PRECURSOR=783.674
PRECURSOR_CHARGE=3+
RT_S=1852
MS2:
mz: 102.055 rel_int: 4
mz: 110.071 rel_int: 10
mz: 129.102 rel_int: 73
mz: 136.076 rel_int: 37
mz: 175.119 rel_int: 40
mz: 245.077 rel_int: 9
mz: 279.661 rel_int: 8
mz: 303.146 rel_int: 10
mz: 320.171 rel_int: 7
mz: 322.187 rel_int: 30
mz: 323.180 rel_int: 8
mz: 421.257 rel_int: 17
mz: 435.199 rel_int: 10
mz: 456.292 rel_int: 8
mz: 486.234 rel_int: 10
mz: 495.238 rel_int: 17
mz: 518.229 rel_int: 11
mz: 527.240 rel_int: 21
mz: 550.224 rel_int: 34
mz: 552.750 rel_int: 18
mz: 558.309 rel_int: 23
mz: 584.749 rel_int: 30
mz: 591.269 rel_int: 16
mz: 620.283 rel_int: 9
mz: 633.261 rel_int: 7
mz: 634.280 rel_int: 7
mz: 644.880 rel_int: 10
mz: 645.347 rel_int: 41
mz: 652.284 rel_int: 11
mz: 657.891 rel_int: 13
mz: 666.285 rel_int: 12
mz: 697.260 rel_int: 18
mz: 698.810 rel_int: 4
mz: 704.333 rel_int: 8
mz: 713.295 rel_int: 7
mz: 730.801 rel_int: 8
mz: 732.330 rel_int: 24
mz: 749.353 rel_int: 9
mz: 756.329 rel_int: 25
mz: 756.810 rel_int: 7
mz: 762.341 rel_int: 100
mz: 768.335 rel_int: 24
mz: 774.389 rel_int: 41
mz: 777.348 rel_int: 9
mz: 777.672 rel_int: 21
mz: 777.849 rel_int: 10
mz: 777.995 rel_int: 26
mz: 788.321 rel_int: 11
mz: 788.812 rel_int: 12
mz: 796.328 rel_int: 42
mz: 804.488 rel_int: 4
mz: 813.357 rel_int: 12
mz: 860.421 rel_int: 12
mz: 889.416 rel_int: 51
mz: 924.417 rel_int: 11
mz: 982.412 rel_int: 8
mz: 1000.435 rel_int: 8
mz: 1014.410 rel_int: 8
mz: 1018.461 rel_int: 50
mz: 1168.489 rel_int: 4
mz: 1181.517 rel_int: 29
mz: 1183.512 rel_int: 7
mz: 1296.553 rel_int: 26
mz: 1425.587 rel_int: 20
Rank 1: YRDDM(+15.99)VKEDYEDESHVFR
Chance of being right: 0.99
Mods: oxidation on M5
Elemental formula: C100H145N27O37S
Calculated monoisotopic mass: 2348.0015 Da
Intensity explained: 78%
Bond coverage: 16 of 17
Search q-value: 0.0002
Protein: Intracellular hyaluronan-binding protein 4 (Habp4, Q9JKS5)
Location: 328-345
Measured neutral mass: 2348.000 Da
Annotated peaks:
ion	m/z
prec-CH4SO+++	762.341
y7+	889.416
y8+	1018.461
b6+	796.328
y5+	645.347
y6+	774.389
y1+	175.119
immonium Y	136.076
b4+	550.224
y2+	322.187
b9++	584.749
y9+	1181.517
y10+	1296.553
prec-NH3+++	777.995
y12-H2O++	768.335
b6-CH4SO+	732.330
y4+	558.309
b8++	527.240
prec-H2O+++	777.672
y11+	1425.587
b5+	697.260
y3+	421.257
y9++	591.269
b7-CH4SO+	860.421
b10++	666.285
b8-H2O++	518.229
b12++	788.321
b7+	924.417
b2-NH3+	303.146
immonium H	110.071
b3+	435.199
y12++ iso1	777.849
ED internal	245.077
y12++	777.348
y8-H2O+	1000.435
b11++	730.801
b16++	1014.410
y5++	323.180
y4++	279.661
y11++	713.295
b5-CH4SO+	633.261
b2+	320.171
immonium E	102.055
b9+	1168.489

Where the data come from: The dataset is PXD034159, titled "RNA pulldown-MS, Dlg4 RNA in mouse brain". The sample is from Mus musculus. Experimental condition: material: brain lysate; extract: RNA pulldown eluate (biotin elution). Proteins were cut into peptides with trypsin. The spectra were recorded on Q Exactive HF.